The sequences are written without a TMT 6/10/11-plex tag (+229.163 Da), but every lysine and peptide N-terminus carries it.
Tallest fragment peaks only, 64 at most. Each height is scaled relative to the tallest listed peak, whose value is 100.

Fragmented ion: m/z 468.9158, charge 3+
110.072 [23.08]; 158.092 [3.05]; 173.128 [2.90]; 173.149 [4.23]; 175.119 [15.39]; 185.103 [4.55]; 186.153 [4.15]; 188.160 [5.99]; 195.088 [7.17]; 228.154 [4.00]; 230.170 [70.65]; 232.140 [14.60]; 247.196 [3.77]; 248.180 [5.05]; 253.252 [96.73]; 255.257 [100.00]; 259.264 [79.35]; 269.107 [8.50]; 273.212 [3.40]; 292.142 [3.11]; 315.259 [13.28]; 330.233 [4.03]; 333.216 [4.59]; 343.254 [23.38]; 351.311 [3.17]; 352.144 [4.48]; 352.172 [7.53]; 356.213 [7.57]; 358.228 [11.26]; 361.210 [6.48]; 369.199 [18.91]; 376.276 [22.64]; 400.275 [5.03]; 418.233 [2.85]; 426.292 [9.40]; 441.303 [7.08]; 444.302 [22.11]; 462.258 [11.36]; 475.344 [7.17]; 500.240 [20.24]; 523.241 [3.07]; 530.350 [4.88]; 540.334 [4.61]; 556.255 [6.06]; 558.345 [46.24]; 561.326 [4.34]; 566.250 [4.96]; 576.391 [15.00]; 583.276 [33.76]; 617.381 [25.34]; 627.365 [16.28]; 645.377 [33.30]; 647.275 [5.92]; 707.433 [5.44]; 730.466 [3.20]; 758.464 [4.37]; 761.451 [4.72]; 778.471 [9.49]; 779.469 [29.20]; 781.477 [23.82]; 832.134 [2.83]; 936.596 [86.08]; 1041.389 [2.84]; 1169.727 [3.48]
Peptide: ITNSLM(+15.99)MHGR (tentative) / LTNSLM(+15.99)MHGR (tentative)
Matched peaks (best match):
ion	m/z
immonium H	110.072
y1-NH3	158.092
y1	175.119
y3++	185.103
intact tag	230.170
y2	232.140
a1	315.259
b1	343.254
y3-NH3	352.172
y3	369.199
b2-H2O	426.292
b2	444.302
y4	500.240
a3	530.350
b3-H2O	540.334
b3	558.345
y5-CH4SO	583.276
a4	617.381
b4-H2O	627.365
b4	645.377
y5	647.275
a5	730.466
b5	758.464

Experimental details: The sample was sourced from Lathyrus oleraceus subsp. oleraceus. Sample details: material: seed protein isolate. Proteolytic enzyme: trypsin. Note that the instrument was Q Exactive.